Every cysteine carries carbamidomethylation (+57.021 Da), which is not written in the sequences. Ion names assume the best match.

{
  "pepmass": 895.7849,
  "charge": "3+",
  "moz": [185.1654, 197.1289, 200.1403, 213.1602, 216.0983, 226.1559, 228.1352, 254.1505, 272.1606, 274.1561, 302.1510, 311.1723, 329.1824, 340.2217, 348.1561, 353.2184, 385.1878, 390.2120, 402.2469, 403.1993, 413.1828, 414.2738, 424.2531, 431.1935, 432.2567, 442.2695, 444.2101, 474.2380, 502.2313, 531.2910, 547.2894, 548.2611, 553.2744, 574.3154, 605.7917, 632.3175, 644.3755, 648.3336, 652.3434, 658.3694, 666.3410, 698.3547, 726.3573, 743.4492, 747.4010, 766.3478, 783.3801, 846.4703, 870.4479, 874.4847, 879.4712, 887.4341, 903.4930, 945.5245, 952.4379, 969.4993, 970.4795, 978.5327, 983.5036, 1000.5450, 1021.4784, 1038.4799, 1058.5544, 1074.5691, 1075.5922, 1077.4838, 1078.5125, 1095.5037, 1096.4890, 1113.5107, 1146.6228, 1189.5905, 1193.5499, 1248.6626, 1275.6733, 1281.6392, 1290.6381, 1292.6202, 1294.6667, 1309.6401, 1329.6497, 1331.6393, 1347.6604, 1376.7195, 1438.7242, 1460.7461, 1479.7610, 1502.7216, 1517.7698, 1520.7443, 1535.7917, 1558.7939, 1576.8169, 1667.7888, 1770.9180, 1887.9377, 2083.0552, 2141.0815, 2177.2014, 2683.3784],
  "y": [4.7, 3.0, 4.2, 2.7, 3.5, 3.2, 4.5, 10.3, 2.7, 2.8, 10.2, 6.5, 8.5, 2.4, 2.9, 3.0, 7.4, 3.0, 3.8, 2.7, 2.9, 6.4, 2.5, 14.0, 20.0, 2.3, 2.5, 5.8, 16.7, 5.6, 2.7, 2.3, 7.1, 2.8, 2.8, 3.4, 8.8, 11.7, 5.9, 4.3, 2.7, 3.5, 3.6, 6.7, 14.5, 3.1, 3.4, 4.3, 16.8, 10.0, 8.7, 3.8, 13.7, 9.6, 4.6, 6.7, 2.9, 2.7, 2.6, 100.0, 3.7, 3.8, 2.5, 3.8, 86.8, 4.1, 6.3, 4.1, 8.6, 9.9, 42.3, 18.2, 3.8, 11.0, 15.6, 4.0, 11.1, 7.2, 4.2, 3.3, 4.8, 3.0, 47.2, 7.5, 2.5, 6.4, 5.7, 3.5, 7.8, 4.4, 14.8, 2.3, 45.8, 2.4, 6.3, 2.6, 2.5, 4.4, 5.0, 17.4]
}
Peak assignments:
200.14  a2
228.14  b2
254.15  int. GPV
302.15  int. FPG
311.17  int. GPVG
329.18  int. VGAT
353.22  int. PGVV
403.20  int. TFPG
432.26  y4
547.29  y5
548.26  b10-H2O++
574.32  y11++
605.79  b11++
648.33  y6
726.36  b6
747.40  y7
766.35  b7-NH3
783.38  b7
846.47  y8
903.49  y9
952.44  b8-NH3
1000.55  y10
1038.48  b9-H2O
1095.50  b10-H2O
1096.49  b10-NH3
1113.51  b10
1193.55  b11-NH3
1248.66  y12
1281.64  a12
1292.62  b12-NH3
1309.64  b12
1376.72  y14
1520.74  b15-H2O
1667.79  b16-H2O
Top hit: QVVDHFGWSGPVGATFPGVVTDGVTR, 99%
Elemental formula: C122H181N33O36; Calculated monoisotopic mass: 2684.3347 Da; Cleavages seen: 15 of 25; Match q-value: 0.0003; Protein match: Polyphosphate glucokinase (ppgK, A0ABY3YZ11); Protein positions: 49-74

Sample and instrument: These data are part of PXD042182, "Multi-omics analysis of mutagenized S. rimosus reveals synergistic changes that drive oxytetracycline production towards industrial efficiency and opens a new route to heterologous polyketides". The sample derives from Streptomyces rimosus subsp. rimosus. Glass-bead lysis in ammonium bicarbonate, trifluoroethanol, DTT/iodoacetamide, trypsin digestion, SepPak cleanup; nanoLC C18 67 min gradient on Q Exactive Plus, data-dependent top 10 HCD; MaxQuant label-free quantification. Recorded for this sample: material: cells. Peptides were produced with trypsin as the protease. Fragment peaks have been charge-reduced to 1+ wherever their charge could be determined.